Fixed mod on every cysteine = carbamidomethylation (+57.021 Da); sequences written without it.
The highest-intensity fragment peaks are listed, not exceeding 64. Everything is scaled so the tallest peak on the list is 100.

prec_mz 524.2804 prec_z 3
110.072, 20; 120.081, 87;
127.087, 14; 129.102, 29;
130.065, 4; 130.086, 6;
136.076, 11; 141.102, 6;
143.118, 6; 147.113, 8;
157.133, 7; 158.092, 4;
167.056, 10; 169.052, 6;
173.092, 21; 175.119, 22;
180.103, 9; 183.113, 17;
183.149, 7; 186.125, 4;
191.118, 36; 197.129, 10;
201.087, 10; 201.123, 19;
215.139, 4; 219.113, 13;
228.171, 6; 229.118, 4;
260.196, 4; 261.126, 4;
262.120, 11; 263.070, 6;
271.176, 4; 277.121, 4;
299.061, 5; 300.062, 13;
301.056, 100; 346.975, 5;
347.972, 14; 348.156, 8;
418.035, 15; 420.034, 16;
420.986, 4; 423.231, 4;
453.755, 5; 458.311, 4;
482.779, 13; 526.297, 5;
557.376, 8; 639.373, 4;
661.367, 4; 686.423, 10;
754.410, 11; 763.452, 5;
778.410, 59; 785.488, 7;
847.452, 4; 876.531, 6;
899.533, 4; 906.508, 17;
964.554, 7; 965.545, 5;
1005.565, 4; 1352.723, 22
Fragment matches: 175.119 [y1], 778.410 [y6], 906.508 [y7], 453.755 [y7(2+)], 1005.565 [y8], 1352.723 [y11], 219.113 [b2], 158.092 [y1-NH3], 191.118 [a2], 348.156 [int(FAE)], 120.081 [F immonium], 136.076 [Y immonium]
Candidate sequences:
#1 AFAEFVKPYTLER: 90%
Mods: none
Mass error: +0.2 ppm
Taxon: Pseudomonas aeruginosa
Neutral mass: 1569.819 Da
Stretches of unproven order: A1-F2, A3-F5, P8-E12

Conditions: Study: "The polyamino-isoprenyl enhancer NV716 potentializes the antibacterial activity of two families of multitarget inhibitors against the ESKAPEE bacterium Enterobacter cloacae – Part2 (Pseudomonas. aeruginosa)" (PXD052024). The sample analysed here came from Pseudomonas aeruginosa BWHPSA046. Proteolytic enzyme: trypsin. Instrument for these spectra: Q Exactive Plus. Fragment peaks have been charge-reduced to 1+ wherever their charge could be determined.